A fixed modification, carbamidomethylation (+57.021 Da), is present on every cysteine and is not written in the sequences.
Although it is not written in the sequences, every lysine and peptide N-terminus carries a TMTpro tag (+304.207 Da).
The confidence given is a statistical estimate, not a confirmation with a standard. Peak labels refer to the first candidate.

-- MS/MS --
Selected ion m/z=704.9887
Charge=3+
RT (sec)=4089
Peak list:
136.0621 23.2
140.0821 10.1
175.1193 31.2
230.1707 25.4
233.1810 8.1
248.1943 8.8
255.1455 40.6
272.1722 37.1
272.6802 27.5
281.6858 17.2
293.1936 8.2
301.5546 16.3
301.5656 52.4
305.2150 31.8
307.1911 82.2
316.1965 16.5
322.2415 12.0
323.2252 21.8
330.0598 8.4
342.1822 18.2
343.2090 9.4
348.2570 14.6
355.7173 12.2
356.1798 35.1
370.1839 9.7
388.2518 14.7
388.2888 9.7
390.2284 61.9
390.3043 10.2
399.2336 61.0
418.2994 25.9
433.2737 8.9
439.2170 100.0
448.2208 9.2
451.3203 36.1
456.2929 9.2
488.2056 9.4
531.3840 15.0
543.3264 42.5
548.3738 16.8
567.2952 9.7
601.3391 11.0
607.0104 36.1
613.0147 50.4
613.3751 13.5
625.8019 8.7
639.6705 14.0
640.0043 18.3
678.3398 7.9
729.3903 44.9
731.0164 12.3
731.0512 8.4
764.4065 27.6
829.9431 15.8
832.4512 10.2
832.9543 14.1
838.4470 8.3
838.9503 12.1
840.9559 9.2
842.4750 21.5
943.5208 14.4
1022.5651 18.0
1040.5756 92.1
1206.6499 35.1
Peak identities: 175.1193 is y1 +R, 272.1722 is y2 +P, 343.2090 is y3 +A, 456.2929 is y4 +L, 543.3264 is y5 +S, 729.3903 is y7 +GE, 842.4750 is y8 +L, 943.5208 is y9 +T, 1040.5756 is y10 +P, 255.1455 is y2-NH3, 1022.5651 is y10-H2O, 1206.6499 is y12-H3PO4, 272.6802 is b2-H3PO4²⁺, 356.1798 is b3-H3PO4²⁺, 488.2056 is b5-H3PO4²⁺, 305.2150 is whole tag
Peptide matches:
* T[Phospho]RS[Phospho]PS[Phospho]PTLGESLAPR, 99%
PTMs: phosphorylation on T1, phosphorylation on S3 and phosphorylation on S5
Elemental formula: C74[13C]7H141N22[15N]2O35P3
Calculated mass: 2111.9380 Da
Precursor mass error: +3.0 ppm
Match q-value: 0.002
Observed mass: 2111.944 Da
Order not shown by the fragments: T1-S5, G9-E10

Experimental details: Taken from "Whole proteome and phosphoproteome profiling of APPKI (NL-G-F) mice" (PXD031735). The material is from Mus musculus. Digest: trypsin. Instrument = Q Exactive HF; fragmentation = HCD.